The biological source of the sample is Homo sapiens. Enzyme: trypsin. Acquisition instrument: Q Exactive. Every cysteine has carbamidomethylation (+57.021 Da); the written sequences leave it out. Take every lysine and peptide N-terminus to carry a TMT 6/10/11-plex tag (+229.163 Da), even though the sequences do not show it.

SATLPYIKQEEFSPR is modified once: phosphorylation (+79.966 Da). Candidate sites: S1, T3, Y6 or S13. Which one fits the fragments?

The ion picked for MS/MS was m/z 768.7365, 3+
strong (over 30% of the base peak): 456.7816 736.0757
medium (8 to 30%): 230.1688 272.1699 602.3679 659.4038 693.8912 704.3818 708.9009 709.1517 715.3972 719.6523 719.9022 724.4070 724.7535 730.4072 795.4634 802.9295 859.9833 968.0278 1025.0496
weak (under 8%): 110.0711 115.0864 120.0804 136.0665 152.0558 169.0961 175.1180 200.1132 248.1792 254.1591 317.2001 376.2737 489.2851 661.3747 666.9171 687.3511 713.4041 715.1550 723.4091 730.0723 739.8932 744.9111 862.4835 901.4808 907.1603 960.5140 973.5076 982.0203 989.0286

The evidence from b(8)^2+ at 666.9171, b(10)^2+ at 795.4634 and b(11)^2+ at 859.9833 fits S13 and not Y6. There is a fit between b(3) at 489.2851, b(4) at 602.3679 and b(10)^2+ at 795.4634 and S13, and none between b(3) at 489.2851, b(4) at 602.3679 and b(10)^2+ at 795.4634 and T3. For b(3) at 489.2851, b(4) at 602.3679 and b(10)^2+ at 795.4634, S13 gives a match and placement on S1 gives none. The modification is placed on S13, which gives SATLPYIKQEEFS(+79.97)PR.

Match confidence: high
Explained peaks:
120.08 Imm-F
175.12 y(1)
230.17 tag ion
254.16 y(2)-18
272.17 y(2)
317.20 b(1)
489.29 b(3)
602.37 b(4)
666.92 b(8)^2+
736.08 p-98^3+
795.46 b(10)^2+
802.93 y(11)-98^2+
859.98 b(11)^2+
862.48 b(6)
968.03 b(13)-98^2+